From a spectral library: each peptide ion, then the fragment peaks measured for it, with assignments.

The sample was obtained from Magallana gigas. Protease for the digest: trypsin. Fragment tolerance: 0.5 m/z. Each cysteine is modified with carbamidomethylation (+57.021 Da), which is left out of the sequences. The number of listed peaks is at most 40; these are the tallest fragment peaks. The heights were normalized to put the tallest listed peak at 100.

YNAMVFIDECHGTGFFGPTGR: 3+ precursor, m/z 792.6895
278.17 (5%) [b2]
349.24 (7%) [b3]
562.34 (6%) [b5-NH3]
579.26 (5%) [b5]
647.58 (5%) [y12^2+]
711.98 (6%) [y13^2+]
724.44 (5%)
756.59 (5%)
757.91 (5%)
767.22 (4%)
769.58 (18%) [y14^2+]
770.53 (10%)
774.57 (5%)
775.58 (4%)
777.90 (14%)
781.31 (9%) [y7]
783.61 (7%)
816.19 (8%)
824.39 (5%)
826.03 (14%) [y15^2+]
838.42 (4%) [y8]
862.35 (6%)
862.96 (14%) [b15-H2O^2+]
890.60 (4%)
899.71 (100%) [y16^2+]
900.56 (45%)
922.61 (5%)
933.43 (42%)
934.44 (4%)
945.53 (5%) [b16^2+]
946.44 (4%)
949.20 (41%) [y17^2+]
950.09 (16%)
990.09 (27%)
1014.66 (35%) [y18^2+]
1015.55 (15%)
1050.22 (49%) [y19^2+]
1050.97 (21%)
1051.61 (6%)
1107.20 (5%) [y20^2+]
Match confidence: 99%

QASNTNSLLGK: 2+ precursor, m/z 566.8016
204.15 (3%) [y2]
317.30 (2%) [y3]
458.60 (2%)
467.40 (2%)
485.24 (2%)
514.85 (1%)
515.83 (4%)
517.70 (8%)
518.43 (5%)
529.98 (1%)
531.17 (1%)
532.08 (1%)
540.57 (2%)
541.44 (2%)
549.17 (16%)
549.96 (17%)
550.85 (1%)
554.93 (1%)
555.99 (2%)
558.00 (100%) [prec-H2O^2+]
558.88 (10%)
620.47 (1%)
631.46 (2%) [y6]
693.29 (2%)
732.46 (1%)
750.11 (2%)
781.33 (2%)
799.45 (1%)
912.47 (3%) [b9-NH3]
913.50 (1%) [b9-NH3 iso1]
933.51 (3%) [y9]
934.52 (1%) [y9 iso1]
Match confidence: 99%

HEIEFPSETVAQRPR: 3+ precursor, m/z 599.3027
221.19 (2%)
249.11 (6%) [b2-H2O]
267.15 (9%) [b2]
362.25 (5%) [b3-H2O]
380.15 (2%) [b3]
414.41 (6%) [y7^2+]
506.84 (7%)
509.33 (3%) [b4]
554.25 (2%)
566.56 (3%)
570.92 (13%) [y10^2+]
571.80 (2%)
572.73 (2%)
576.46 (2%)
580.72 (5%)
581.54 (5%)
582.45 (4%)
585.35 (2%)
586.60 (5%)
587.55 (14%)
588.96 (4%)
589.93 (9%)
590.84 (4%)
593.25 (2%)
610.35 (2%) [y5-NH3]
644.55 (20%) [y11^2+]
645.37 (2%)
656.26 (3%) [b5]
681.28 (3%)
700.08 (4%)
709.04 (23%) [y12^2+]
709.97 (4%)
759.12 (3%)
760.18 (4%)
765.64 (100%) [y13^2+]
766.48 (20%)
821.18 (9%) [y14-H2O^2+]
830.11 (51%) [y14^2+]
830.93 (12%)
1012.53 (2%)
Match confidence: 90%